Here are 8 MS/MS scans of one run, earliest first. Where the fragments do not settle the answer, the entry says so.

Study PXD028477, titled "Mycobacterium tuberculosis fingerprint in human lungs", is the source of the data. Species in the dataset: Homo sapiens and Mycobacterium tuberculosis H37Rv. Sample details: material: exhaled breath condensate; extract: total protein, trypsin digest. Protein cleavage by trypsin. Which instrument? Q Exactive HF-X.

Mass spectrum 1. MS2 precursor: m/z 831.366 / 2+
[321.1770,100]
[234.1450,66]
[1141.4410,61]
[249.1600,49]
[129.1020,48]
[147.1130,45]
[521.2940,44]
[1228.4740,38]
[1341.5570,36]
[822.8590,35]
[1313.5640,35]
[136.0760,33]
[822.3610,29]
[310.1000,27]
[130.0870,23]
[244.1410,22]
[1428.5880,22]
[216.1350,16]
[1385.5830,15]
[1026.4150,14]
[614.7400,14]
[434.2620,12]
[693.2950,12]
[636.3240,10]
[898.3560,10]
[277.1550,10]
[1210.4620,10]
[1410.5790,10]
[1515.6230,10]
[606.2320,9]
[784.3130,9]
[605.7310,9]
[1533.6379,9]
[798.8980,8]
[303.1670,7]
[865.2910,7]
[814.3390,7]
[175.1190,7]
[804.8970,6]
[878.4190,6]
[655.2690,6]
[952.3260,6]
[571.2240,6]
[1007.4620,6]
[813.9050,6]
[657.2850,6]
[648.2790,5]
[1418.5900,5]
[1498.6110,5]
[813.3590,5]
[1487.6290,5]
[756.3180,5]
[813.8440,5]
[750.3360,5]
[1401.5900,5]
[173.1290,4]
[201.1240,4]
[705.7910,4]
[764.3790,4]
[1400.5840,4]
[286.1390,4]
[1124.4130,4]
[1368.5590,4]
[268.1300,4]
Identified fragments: y1-18 at 129.10 | y1-17 at 130.09 | immonium Y at 136.08 | y1 at 147.11 | IS-28 internal at 173.13 | IS internal at 201.12 | b2 at 216.14 | y2 at 234.15 | b3-17 at 286.14 | b3 at 303.17 | y3 at 321.18 | y5 at 521.29 | b10^2 at 571.22 | y6 at 636.32 | b13-18^2 at 705.79 | precursor-18^2 at 822.36 | precursor-17^2 at 822.86 | b9 at 1026.42 | b10-17 at 1124.41 | b10 at 1141.44 | a12 at 1313.56 | b12 at 1341.56 | b13-18 at 1410.58 | b13 at 1428.59 | a14 at 1487.63 | b14-17 at 1498.61 | b14 at 1515.62 | y14 at 1533.64
Top hit: KSSYMQDS(fo)ADISSSK (uncertain); KSSYMQDS(fo)AIDSSSK (outside chance)
Observed mass: 1660.717 Da

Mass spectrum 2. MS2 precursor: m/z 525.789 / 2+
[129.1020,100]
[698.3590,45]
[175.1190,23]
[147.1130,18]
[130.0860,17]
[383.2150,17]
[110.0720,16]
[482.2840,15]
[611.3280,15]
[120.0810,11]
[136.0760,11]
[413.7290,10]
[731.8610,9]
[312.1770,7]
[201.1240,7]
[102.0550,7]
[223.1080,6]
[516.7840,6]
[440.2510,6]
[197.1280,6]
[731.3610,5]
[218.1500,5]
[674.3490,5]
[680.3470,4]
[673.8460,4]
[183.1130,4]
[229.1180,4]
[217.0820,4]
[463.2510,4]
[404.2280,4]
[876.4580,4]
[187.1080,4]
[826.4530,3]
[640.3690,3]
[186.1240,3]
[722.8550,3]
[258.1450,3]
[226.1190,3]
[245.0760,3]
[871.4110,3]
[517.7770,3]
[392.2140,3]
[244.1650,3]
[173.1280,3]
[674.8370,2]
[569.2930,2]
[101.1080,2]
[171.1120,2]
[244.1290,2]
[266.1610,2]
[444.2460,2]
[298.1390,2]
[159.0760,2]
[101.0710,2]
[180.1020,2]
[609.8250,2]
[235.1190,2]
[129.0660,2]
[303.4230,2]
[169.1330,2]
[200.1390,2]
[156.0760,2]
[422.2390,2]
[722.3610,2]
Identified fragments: a1 at 101.11 | immonium H at 110.07 | y1 at 175.12 | b2-17 at 223.11 | y2 at 312.18 | y3 at 383.22 | b4-18 at 422.24 | b4 at 440.25 | precursor-18^2 at 516.78 | y5 at 611.33 | y6-18 at 680.35 | y6 at 698.36 | b8 at 876.46
Top hit: KE(-h2o)LSDIAHR (favoured); KELS(-h2o)DIAHR (outside chance)
Protein: Fructose-bisphosphate aldolase A (ALDOA, P04075)
Observed mass: 1049.563 Da

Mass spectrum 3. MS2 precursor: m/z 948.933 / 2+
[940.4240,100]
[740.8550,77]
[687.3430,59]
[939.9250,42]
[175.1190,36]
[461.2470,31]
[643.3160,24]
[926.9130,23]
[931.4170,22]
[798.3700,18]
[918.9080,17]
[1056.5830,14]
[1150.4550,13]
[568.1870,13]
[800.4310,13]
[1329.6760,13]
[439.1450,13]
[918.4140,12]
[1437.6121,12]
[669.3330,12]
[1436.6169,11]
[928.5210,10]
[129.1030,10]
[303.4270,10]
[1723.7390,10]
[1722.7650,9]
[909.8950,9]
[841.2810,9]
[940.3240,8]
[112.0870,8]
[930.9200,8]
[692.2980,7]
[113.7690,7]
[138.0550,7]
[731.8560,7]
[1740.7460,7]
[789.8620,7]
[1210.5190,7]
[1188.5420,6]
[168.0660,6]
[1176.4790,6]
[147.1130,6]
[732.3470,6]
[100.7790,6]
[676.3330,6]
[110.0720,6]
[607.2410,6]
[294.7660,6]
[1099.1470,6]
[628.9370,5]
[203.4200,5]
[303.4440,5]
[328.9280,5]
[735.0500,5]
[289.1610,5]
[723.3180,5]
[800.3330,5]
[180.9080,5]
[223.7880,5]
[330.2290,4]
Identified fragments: immonium R-17 at 112.09 | y1 at 175.12 | y2 at 289.16 | b4 at 439.15 | y4 at 461.25 | b5 at 568.19 | y6-18 at 669.33 | y6 at 687.34 | y7 at 800.43 | b8 at 841.28 | y8 at 928.52 | precursor-18^2 at 939.93 | precursor-17^2 at 940.42 | y9 at 1056.58 | b11 at 1210.52 | y12 at 1329.68 | b13 at 1436.62 | b13+i at 1437.61
Top hit: ATEDEGSEQKIPEATNR plus a sodium ion in place of a proton (+21.982 Da), site not determined (probable)
Protein: Antithrombin-III (SERPINC1, P01008)
Observed mass: 1895.851 Da

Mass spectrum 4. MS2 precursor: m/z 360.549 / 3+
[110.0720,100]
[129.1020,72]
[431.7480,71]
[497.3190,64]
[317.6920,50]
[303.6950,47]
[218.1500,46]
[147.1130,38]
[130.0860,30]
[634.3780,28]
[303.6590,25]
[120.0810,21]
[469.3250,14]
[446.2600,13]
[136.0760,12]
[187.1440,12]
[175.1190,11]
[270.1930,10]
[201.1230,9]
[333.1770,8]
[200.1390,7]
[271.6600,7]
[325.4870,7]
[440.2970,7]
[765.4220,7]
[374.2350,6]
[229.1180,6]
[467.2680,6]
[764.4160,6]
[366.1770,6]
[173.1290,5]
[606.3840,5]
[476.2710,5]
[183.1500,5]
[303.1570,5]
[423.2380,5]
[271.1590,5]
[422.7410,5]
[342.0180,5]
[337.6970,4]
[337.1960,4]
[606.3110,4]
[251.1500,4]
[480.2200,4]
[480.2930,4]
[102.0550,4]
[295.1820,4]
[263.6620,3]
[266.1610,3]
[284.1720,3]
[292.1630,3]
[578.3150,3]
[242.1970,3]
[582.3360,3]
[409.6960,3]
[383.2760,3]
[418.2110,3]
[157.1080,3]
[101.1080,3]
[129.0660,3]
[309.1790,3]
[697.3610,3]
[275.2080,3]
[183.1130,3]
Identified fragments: immonium K at 101.11 | immonium H at 110.07 | y1-18 at 129.10 | y1-17 at 130.09 | y1 at 147.11 | y2-18 at 200.14 | y2-17 at 201.12 | y2 at 218.15 | LD internal at 229.12 | a2 at 242.20 | HL internal at 251.15 | b2 at 270.19 | y5^2 at 292.16 | b6-17^2 at 309.18 | b6^2 at 317.69 | y3 at 333.18 | HLD internal at 366.18 | b7^2 at 374.24 | b3 at 383.28 | b8-18^2 at 422.74 | b8-17^2 at 423.24 | b8^2 at 431.75 | b4 at 440.30 | y4 at 446.26 | b9^2 at 467.27 | a5 at 469.33 | b5-17 at 480.29 | b5 at 497.32 | a6 at 606.38 | b6 at 634.38 | y7 at 697.36
Top hit: RILGGHLDAK (secure)
Theoretical neutral mass: 1078.6247 Da
Observed mass: 1078.625 Da

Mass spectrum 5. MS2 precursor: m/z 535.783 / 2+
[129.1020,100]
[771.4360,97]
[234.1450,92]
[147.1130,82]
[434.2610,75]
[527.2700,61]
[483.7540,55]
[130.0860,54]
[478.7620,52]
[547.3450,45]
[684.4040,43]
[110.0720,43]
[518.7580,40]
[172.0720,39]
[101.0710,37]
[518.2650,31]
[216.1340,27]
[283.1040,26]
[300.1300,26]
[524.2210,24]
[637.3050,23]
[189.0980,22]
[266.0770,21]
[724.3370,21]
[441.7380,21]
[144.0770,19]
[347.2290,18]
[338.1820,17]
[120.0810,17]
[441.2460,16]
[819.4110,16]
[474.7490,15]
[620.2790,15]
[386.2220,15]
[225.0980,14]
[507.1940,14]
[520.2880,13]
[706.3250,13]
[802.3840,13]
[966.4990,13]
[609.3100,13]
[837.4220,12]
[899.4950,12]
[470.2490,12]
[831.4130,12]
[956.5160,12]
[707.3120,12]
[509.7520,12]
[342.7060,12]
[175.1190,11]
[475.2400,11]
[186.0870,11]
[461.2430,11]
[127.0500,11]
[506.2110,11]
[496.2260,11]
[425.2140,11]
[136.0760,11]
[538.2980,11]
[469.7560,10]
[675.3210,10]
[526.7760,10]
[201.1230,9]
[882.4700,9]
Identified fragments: immonium Q at 101.07 | immonium H at 110.07 | y1-18 at 129.10 | y1-17 at 130.09 | a2 at 144.08 | y1 at 147.11 | b2 at 172.07 | GQ internal at 186.09 | IS internal at 201.12 | y2-18 at 216.13 | SH internal at 225.10 | y2 at 234.15 | b3-17 at 283.10 | b3 at 300.13 | SHI internal at 338.18 | y6^2 at 342.71 | y3 at 347.23 | y7^2 at 386.22 | SHIS internal at 425.21 | y4 at 434.26 | y8-18^2 at 441.25 | y8-17^2 at 441.74 | y9-18^2 at 469.76 | y9-17^2 at 470.25 | y9^2 at 478.76 | a5 at 496.23 | b5-18 at 506.21 | b5-17 at 507.19 | b5 at 524.22 | precursor-18^2 at 526.78 | precursor-17^2 at 527.27 | y5 at 547.35 | a6 at 609.31 | b6-17 at 620.28 | b6 at 637.31 | y6 at 684.40 | b7-18 at 706.33 | b7-17 at 707.31 | b7 at 724.34 | y7 at 771.44 | b8-18 at 819.41 | b8 at 837.42 | y8-17 at 882.47 | y8 at 899.50 | y9 at 956.52
Top hit: NGQSHISLSK (secure)
Theoretical neutral mass: 1069.5516 Da
Observed mass: 1069.551 Da

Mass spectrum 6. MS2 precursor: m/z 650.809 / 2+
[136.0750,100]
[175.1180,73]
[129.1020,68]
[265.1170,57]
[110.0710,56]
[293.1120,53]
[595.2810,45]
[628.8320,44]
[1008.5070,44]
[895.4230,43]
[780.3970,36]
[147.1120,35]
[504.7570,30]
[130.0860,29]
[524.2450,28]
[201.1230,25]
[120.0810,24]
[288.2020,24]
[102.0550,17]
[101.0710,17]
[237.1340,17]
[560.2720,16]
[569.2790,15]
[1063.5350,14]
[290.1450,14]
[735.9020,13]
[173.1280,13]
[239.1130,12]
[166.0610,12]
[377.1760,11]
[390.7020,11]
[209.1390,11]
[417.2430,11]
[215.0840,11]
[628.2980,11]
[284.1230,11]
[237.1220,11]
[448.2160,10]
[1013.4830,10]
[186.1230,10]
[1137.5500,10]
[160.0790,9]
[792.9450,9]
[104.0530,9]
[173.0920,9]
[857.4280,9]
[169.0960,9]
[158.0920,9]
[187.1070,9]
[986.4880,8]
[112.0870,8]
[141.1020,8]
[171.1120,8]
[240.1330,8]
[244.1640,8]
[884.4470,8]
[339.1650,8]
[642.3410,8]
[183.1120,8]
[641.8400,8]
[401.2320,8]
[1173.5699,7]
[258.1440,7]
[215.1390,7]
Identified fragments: immonium E at 102.06 | immonium R-17 at 112.09 | immonium F at 120.08 | immonium Y at 136.08 | y1-17 at 158.09 | y1 at 175.12 | a2 at 265.12 | y2 at 290.15 | b2 at 293.11 | y3 at 377.18 | y6^2 at 390.70 | y7^2 at 448.22 | y8^2 at 504.76 | y4 at 524.25 | y9-18^2 at 560.27 | y9^2 at 569.28 | y5 at 595.28 | y6 at 780.40 | y7 at 895.42 | y8 at 1008.51 | y9 at 1137.55
Top hit: YELDK(cam)AFSDR (favoured)
Observed mass: 1299.603 Da

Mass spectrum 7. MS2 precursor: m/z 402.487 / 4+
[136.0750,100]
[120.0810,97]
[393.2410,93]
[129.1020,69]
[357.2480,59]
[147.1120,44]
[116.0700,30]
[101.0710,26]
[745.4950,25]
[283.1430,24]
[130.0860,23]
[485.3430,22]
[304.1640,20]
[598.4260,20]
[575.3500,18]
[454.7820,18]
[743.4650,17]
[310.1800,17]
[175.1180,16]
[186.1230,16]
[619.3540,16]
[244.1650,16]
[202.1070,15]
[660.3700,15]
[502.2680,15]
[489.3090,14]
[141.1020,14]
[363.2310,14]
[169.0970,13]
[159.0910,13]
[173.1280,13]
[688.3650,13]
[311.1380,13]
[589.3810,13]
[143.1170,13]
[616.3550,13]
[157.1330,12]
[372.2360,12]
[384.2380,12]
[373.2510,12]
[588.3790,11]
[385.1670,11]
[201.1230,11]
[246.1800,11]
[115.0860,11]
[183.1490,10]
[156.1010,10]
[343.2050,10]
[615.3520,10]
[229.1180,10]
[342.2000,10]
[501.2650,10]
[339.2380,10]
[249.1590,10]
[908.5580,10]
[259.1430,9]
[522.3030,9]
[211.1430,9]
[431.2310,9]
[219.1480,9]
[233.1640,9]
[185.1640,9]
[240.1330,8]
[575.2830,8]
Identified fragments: a2 at 101.07 | immonium F at 120.08 | y1-18 at 129.10 | y1-17 at 130.09 | immonium Y at 136.08 | y1 at 147.11 | y3-18 at 339.24 | y3 at 357.25 | y6^2 at 373.25 | y7^2 at 454.78 | y4 at 485.34 | y5 at 598.43 | y6 at 745.50 | y7 at 908.56
Top hit: GAK(cam)QSGLYFIKPLK (outside chance); (cam)-GAKQSGLYFIKPLK (outside chance)
Observed mass: 1605.919 Da

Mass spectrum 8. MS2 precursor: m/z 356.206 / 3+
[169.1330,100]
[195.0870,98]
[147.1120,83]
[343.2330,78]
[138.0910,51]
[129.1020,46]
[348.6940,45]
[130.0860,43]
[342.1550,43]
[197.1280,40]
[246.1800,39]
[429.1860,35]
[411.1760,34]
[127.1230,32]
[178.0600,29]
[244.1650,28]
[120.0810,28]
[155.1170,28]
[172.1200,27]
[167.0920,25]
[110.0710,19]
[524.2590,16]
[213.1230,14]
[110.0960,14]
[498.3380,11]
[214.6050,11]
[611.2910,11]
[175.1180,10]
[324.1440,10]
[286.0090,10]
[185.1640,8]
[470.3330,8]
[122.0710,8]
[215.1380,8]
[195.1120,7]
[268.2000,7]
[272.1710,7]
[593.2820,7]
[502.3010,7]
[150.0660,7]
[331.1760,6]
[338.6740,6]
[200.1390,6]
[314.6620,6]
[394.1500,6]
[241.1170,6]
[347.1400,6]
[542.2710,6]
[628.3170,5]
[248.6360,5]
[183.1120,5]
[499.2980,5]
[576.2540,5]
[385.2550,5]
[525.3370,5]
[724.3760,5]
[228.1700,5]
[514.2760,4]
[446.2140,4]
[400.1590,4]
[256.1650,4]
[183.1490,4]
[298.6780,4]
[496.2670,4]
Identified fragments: immonium H at 110.07 | immonium F at 120.08 | y1-18 at 129.10 | y1-17 at 130.09 | y1 at 147.11 | IS(-h2o)-28 internal at 155.12 | a2 at 167.09 | PV-28 internal at 169.13 | y3^2 at 172.12 | IS(-h2o) internal at 183.11 | b2 at 195.09 | PV internal at 197.13 | y2-18 at 228.17 | y2 at 246.18 | b3-18 at 324.14 | b3 at 342.16 | y3 at 343.23 | b4-18 at 411.18 | b4 at 429.19 | a5 at 514.28 | b5-18 at 524.26 | y5 at 525.34 | b5 at 542.27 | b6-18 at 593.28 | b6 at 611.29 | b7 at 724.38
Top hit: GHFSIS(-h2o)IPVK (probable)
Theoretical neutral mass: 1065.5971 Da
Protein: Alpha-2-macroglobulin (A2M, P01023)
Observed mass: 1065.596 Da